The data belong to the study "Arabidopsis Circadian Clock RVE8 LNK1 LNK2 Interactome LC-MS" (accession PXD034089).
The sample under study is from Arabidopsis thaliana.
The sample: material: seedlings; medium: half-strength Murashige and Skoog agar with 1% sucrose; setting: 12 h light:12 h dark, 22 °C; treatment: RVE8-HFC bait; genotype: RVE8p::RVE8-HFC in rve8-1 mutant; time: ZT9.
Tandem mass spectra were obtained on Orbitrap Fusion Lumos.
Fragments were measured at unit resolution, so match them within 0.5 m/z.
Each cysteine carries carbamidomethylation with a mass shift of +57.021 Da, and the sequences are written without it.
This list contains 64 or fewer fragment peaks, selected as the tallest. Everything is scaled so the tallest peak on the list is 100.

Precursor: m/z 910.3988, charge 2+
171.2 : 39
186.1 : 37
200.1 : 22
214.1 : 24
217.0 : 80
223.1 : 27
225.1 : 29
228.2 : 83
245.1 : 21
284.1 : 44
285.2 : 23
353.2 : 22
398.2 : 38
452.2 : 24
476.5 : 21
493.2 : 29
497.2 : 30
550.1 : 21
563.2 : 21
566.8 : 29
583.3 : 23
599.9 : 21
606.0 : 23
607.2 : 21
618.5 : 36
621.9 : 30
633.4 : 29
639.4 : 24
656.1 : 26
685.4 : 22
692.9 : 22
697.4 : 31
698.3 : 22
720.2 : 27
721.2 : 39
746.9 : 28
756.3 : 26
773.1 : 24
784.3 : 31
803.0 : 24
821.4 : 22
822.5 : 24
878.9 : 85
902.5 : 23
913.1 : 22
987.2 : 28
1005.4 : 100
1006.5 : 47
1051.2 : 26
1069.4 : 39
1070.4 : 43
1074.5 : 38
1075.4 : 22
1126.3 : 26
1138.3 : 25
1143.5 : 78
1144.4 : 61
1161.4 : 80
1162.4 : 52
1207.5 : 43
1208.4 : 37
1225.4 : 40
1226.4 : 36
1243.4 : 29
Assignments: none made
Assignment: no confident match